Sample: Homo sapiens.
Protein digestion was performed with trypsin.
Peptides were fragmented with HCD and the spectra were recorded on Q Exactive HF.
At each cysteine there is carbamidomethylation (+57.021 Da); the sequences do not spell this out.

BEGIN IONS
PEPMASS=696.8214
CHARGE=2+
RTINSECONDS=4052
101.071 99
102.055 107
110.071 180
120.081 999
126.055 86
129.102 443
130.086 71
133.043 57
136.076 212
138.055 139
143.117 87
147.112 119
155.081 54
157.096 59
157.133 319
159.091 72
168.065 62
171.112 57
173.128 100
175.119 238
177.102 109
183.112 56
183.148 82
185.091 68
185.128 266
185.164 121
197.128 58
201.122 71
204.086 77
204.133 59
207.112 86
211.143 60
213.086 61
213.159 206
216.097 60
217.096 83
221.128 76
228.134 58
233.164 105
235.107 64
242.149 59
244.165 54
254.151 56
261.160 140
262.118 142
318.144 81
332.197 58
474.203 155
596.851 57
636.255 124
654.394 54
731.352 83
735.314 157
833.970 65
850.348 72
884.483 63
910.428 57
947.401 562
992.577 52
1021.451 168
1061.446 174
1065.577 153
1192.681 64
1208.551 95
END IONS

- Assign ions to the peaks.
  175.119 = y1+ +R, 636.255 = y4+ +CWD, 850.348 = y6+ +DV, 947.401 = y7+ +P, 474.203 = y7++, 1061.446 = y8+ +N, 185.128 = b2+ +AL, 332.197 = b3+ +F, 157.133 = a2+, 120.081 = immonium F, 133.043 = immonium C(cam), 159.091 = immonium W

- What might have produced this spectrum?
  ALFNPDVCWDR, probability 99%

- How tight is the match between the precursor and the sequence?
  m/z calculated: 696.8219. Resulting error: -0.7 ppm.

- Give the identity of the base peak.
  You are looking at immonium F at m/z 120.081, which corresponds to the immonium ion of phenylalanine.